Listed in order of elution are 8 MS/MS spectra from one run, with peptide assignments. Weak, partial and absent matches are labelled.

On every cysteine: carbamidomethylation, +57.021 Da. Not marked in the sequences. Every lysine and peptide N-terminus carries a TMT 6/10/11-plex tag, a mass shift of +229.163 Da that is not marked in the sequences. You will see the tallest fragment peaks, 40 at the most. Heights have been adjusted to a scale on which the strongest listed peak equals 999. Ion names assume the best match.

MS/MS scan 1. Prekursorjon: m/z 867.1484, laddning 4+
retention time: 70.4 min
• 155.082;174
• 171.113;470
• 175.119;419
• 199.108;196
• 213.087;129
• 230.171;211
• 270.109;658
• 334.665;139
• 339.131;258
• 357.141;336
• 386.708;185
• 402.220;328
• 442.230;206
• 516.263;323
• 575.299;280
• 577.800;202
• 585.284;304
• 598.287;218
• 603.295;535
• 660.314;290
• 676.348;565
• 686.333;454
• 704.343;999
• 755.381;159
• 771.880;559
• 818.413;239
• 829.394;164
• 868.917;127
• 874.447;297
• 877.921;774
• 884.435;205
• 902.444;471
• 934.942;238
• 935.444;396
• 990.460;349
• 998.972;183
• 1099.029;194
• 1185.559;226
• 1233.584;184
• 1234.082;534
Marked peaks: 704.34 = b6, 877.92 = y16-H3PO4(2+), 270.11 = int. PGD, 676.35 = a6, 771.88 = y14-H3PO4(2+), 603.30 = b5, 902.44 = b8, 171.11 = int. TP-CO, 686.33 = b6-H2O, 175.12 = y1, 935.44 = y17-H3PO4(2+) isotope, 357.14 = int. PGDS, 402.22 = b2, 516.26 = b4, 585.28 = b5-H2O, 874.45 = a8, 575.30 = a5, 934.94 = y17-H3PO4(2+), 598.29 = int. PGDSLQ, 230.17 = whole tag, 884.44 = b8-H2O, 577.80 = y10-H3PO4(2+), 199.11 = int. TP, 1099.03 = y20-H3PO4(2+), 386.71 = y6(2+), 1233.58 = y23-H3PO4(2+), 998.97 = y18-H3PO4(2+), 155.08 = int. PG, 829.39 = y15-H3PO4(2+), 755.38 = y6-NH3, 213.09 = int. PD
Best candidate: GDGGSTPTPGDSLQNPDTASEALS[+79.9663]EPESQRR
Estimated probability: 70%
Other possibilities: GDGGSTPTPGDSLQNPDTAS[+79.9663]EALSEPESQRR (prob. 10%); GDGGSTPTPGDSLQNPDT[+79.9663]ASEALSEPESQRR (prob. 10%)
Same sequence; the site is what is uncertain.
Protein's organism: Mus musculus

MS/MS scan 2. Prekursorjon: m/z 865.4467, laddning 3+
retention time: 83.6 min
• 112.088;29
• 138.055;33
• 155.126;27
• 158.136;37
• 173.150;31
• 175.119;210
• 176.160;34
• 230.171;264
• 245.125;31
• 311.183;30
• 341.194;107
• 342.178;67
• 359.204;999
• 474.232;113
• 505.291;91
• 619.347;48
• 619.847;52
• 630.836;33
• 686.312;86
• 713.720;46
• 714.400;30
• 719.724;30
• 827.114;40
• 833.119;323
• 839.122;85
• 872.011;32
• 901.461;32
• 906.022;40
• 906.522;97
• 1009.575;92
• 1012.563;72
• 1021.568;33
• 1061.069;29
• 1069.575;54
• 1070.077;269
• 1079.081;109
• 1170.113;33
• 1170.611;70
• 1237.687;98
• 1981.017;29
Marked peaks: 359.20 = y3, 230.17 = whole tag, 175.12 = y1, 474.23 = y4, 341.19 = y3-H2O, 1237.69 = b7, 1009.58 = b5, 505.29 = b5(2+), 686.31 = y6, 342.18 = y3-NH3, 1069.58 = b13-H3PO4(2+), 619.85 = b7(2+) isotope, 619.35 = b7(2+), 906.02 = b10-H3PO4(2+), 245.13 = y2-NH3, 112.09 = R-NH3 immonium
Best candidate: SGKYDLDFKS[+79.9663]PDDPSR
Estimated probability: 90%
Bonds covered: 6 of 15 | Protein's organism: Mus musculus

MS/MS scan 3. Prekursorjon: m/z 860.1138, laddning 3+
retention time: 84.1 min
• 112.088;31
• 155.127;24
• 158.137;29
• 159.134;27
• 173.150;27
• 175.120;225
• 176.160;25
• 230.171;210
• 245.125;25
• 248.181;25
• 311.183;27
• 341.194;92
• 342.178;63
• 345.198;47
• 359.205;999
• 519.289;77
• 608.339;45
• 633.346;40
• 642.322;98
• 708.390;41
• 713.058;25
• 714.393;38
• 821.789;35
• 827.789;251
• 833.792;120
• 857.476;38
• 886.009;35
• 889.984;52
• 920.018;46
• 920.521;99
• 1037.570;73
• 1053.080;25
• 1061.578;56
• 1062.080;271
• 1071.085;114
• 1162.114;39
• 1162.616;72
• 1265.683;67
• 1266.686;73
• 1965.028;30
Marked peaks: 359.21 = y3, 175.12 = y1, 230.17 = whole tag, 920.52 = b10-H3PO4(2+) isotope, 642.32 = y6, 341.19 = y3-H2O, 519.29 = b5(2+), 1266.69 = b7 isotope, 1037.57 = b5, 1265.68 = b7, 342.18 = y3-NH3, 1061.58 = b13-H3PO4(2+), 345.20 = b1, 920.02 = b10-H3PO4(2+), 608.34 = y9-H3PO4(2+), 633.35 = b7(2+), 112.09 = R-NH3 immonium, 245.13 = y2-NH3
Best candidate: DGKYDLDFKS[+79.9663]PADPSR
Estimated probability: 90%
Bonds covered: 6 of 15 | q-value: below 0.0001 | Protein's organism: Mus musculus

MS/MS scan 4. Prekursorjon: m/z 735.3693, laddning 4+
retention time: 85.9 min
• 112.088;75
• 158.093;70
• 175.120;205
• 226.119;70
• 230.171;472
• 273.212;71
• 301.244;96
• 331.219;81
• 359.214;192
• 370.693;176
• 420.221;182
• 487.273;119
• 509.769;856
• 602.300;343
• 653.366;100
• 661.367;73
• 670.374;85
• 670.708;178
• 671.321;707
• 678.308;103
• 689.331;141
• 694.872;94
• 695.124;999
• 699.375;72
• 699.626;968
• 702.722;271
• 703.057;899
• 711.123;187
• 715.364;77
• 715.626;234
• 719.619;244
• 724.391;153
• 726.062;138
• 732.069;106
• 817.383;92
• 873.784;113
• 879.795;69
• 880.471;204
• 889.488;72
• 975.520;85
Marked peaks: 509.77 = y9(2+), 671.32 = b4-H3PO4, 230.17 = whole tag, 602.30 = b3, 175.12 = y1, 359.21 = b1, 420.22 = y4, 487.27 = b2, 678.31 = y6, 817.38 = y7-NH3, 331.22 = a1, 112.09 = R-NH3 immonium, 226.12 = int. PGA, 158.09 = y1-NH3
Best candidate: EQDS[+79.9663]PPM[+15.9949]KPGALDAIREETGSR
Estimated probability: 90%
Bonds covered: 7 of 21 | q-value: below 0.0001 | Protein's organism: Mus musculus

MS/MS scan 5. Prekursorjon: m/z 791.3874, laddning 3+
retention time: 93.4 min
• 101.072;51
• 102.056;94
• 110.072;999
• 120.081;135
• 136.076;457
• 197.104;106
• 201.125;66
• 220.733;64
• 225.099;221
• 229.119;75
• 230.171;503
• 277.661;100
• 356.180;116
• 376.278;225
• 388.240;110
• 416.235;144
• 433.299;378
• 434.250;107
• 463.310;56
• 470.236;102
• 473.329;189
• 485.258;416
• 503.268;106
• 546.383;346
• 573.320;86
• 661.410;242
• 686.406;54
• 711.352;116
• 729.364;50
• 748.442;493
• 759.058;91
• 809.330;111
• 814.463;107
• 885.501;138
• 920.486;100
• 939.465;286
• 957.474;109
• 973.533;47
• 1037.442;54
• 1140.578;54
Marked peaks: 110.07 = H immonium, 230.17 = whole tag, 748.44 = y5, 136.08 = Y immonium, 485.26 = b3-H3PO4, 433.30 = y2, 546.38 = y3, 939.47 = b7-H3PO4, 661.41 = y4, 376.28 = y1, 225.10 = int. SH, 416.24 = b2, 885.50 = y6, 711.35 = b5-H3PO4, 809.33 = b5, 388.24 = a2, 434.25 = y6-H2O(2+), 197.10 = int. SH-CO, 102.06 = E immonium, 229.12 = int. LD, 201.13 = int. LS, 1037.44 = b7
Best candidate: GES[+79.9663]PELDLSYSHSDLGK
Estimated probability: 99%
Bonds covered: 9 of 16 | Protein's organism: Mus musculus

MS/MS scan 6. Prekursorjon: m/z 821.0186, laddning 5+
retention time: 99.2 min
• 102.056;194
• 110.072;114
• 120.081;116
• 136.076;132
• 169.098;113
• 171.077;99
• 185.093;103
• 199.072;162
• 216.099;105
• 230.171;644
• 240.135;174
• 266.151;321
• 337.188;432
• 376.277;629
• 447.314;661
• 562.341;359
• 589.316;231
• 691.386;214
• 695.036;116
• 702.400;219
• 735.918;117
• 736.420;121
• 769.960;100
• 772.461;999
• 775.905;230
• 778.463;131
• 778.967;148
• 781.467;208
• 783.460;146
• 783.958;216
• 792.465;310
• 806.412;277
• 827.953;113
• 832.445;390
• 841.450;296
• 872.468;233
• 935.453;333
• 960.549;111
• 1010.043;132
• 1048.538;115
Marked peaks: 447.31 = y2, 230.17 = whole tag, 376.28 = y1, 337.19 = y4-H2O(2+), 832.45 = b12-H2O(2+), 562.34 = y3, 935.45 = y6, 266.15 = int. PPA, 792.47 = b12-H3PO4(2+), 841.45 = b12(2+), 806.41 = y5, 872.47 = b7-H3PO4, 589.32 = b4, 775.91 = b11-H2O(2+), 702.40 = b5, 691.39 = y4, 102.06 = E immonium, 240.14 = int. PAA, 736.42 = b11-H3PO4(2+) isotope, 735.92 = b11-H3PO4(2+), 1048.54 = y7, 169.10 = int. PA, 960.55 = b16-H3PO4(2+), 216.10 = int. TN
Best candidate: NSSAITS[+79.9663]PKGSLPPAALESSDSTNTTIEDEDAK
Estimated probability: 60%
Other possibilities: NSSAIT[+79.9663]SPKGSLPPAALESSDSTNTTIEDEDAK (prob. 25%)
Same sequence; the site is what is uncertain.
Protein's organism: Mus musculus

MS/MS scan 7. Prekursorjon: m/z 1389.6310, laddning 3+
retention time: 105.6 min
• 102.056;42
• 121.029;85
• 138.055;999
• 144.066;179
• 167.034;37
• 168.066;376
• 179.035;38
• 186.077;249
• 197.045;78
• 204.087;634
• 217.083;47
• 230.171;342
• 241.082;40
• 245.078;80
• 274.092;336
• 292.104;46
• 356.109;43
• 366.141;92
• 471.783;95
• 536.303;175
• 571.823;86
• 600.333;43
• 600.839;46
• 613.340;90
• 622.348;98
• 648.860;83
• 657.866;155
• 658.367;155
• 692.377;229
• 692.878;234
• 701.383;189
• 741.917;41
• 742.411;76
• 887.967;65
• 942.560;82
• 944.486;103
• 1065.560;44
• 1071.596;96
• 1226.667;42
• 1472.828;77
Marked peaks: 230.17 = whole tag, 692.88 = b11-H2O(2+) isotope, 692.38 = b11-H2O(2+), 701.38 = b11(2+), 536.30 = b7(2+), 658.37 = b10(2+) isotope, 657.87 = b10(2+), 944.49 = b17(2+), 622.35 = b9(2+), 1071.60 = b7, 471.78 = b6(2+), 613.34 = b9-H2O(2+), 571.82 = b8(2+), 648.86 = b10-H2O(2+), 942.56 = b6, 1226.67 = b9-NH3, 102.06 = E immonium, 741.92 = b12-H2O(2+)
Best candidate: NRLTVEEATASVSEGGGLQGISM[+15.9949]KDS[+79.9663]DEEDEEDD
Estimated probability: 25%
Other possibilities: NRLTVEEATASVSEGGGLQGIS[+79.9663]M[+15.9949]KDSDEEDEEDD (prob. 25%); NRLTVEEATAS[+79.9663]VSEGGGLQGISM[+15.9949]KDSDEEDEEDD (prob. 5%)
Same sequence; the site is what is uncertain.

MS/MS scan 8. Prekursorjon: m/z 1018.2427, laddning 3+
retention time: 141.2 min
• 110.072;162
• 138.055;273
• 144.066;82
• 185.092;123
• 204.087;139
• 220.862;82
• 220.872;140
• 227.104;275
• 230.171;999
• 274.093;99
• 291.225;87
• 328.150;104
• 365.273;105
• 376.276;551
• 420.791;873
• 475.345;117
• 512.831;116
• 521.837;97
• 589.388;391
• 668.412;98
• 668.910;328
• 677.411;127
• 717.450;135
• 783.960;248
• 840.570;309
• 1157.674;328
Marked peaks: 230.17 = whole tag, 420.79 = b4-H3PO4(2+), 376.28 = y1, 589.39 = y3, 1157.67 = y8, 840.57 = b4-H3PO4, 227.10 = int. PE, 717.45 = y4, 185.09 = int. PS, 475.35 = y2, 512.83 = b6-H3PO4(2+), 328.15 = int. TPE, 668.41 = b9-H3PO4(2+)
Best candidate: GKLT[+79.9663]PSPVDFTITPETLQNVK
Estimated probability: 65%
Other possibilities: GKLTPSPVDFTIT[+79.9663]PETLQNVK (prob. 10%); GKLTPS[+79.9663]PVDFTITPETLQNVK (prob. 5%)
Same sequence; the site is what is uncertain.
Protein's organism: Mus musculus

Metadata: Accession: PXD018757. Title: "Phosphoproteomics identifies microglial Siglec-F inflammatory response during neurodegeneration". The analysed material came from Mus musculus. The sample: method: TMT labelled, phosphopeptide enrichment, LC-MS/MS. The peptides result from digestion with trypsin. MS/MS fragmentation: HCD.